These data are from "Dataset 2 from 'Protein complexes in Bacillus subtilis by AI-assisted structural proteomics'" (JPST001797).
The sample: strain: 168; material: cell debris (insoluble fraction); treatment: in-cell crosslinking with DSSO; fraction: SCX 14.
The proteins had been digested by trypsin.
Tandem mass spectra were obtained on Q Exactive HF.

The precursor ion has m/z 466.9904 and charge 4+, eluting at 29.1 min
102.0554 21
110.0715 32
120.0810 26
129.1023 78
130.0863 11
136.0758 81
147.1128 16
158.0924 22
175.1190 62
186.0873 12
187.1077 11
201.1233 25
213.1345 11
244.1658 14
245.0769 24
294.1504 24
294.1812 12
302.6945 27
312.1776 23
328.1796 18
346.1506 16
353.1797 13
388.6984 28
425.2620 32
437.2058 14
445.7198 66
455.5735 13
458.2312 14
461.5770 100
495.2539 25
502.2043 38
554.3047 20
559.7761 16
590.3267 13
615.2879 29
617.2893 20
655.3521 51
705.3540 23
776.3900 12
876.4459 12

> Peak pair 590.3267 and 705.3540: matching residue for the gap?
The step is 115.0273; aspartate (D) has residue mass 115.0269 and matches it.

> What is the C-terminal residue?
The residue is arginine (R).

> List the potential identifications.
LKNLYDEVNADESAKR - 0.99

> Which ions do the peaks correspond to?
136.0758 (Imm-Y), 445.7198 (y8++), 175.1190 (y1+), 388.6984 (y7++), 495.2539 (y9++), 705.3540 (y6+), 158.0924 (y1-NH3+), 102.0554 (Imm-E), 617.2893 (y11++), 559.7761 (y10++), 437.2058 (y8-NH3++), 590.3267 (y5+), 353.1797 (y6++), 876.4459 (b7+), 776.3900 (y7+)

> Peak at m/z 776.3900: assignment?
m/z 776.3900: y7+, the last 7 residues (ADESAKR), charge 1+.

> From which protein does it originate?
UPF0342 protein YheA (yheA, O07542), residues 25 to 40.

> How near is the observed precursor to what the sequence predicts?
With a calculated m/z of 466.9904, the error comes to -0.1 ppm.